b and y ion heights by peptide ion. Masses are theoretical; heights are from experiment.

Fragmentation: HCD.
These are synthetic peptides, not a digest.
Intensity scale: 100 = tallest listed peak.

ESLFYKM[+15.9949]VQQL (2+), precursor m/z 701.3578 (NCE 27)
132.102 12 y1
217.082 39 b2
260.160 100 y2
330.166 61 b3
388.219 20 y3
458.218 5 b7^2
463.244 1 y7^2
477.234 28 b4
487.287 2 y4
507.752 10 b8^2
536.778 8 y8^2
571.781 33 b9^2
593.320 6 y9^2
634.323 6 y5
635.810 52 b10^2
640.298 15 b5
762.418 67 y6
768.393 11 b6
915.428 24 b7
925.481 97 y7
1014.496 68 b8
1072.550 67 y8
1142.555 96 b9
1185.634 9 y9
1270.614 5 b10

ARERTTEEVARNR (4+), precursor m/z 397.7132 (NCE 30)
175.119 62 y1
257.148 19 b4^2
289.162 12 y2
308.188 44 y5^2
357.188 12 b3
358.196 6 b6^2
372.709 38 y6^2
411.222 19 y10^3
422.717 44 b7^2
433.897 19 b11^3
437.230 38 y7^2
454.236 50 y11^3
471.911 25 b12^3
487.239 100 b8^2
487.754 75 y8^2
506.269 88 y12^3
536.773 19 b9^2
538.278 31 y9^2
572.291 6 b10^2

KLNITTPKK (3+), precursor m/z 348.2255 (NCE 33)
147.113 52 y1
186.634 15 y3^2
242.186 8 b2
275.208 44 y2
356.229 50 b3
372.261 100 y3
469.313 21 b4
473.308 29 y4
574.356 21 y5
687.440 6 y6
801.483 6 y7